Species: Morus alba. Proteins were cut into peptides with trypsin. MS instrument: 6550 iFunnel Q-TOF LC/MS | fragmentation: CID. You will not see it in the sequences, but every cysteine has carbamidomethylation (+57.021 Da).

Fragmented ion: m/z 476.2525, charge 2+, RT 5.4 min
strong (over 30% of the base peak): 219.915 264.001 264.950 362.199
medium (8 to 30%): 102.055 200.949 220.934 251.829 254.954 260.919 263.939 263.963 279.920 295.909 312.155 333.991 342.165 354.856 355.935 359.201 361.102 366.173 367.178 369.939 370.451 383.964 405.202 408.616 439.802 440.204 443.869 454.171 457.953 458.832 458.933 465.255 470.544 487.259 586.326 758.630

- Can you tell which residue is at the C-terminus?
  It is arginine (R).

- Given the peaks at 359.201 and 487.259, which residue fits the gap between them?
  The gap amounts to 128.058; the matching residue is glutamine (Q) at residue mass 128.059.

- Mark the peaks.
  y3 359.201, y4 487.259, y5 586.326, y6^2 362.199, b3 366.173, Imm-E 102.055

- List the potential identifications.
  VEHVQPSR, probability 99%

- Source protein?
  60S ribosomal protein L21-2 (L484_007317, W9RQ16, Morus notabilis), residues 93 to 100.

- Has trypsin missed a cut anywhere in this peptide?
  No missed sites.

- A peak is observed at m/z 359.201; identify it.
  The ion observed at m/z 359.201 is y3. It represents the last 3 residues (PSR), charge 1+.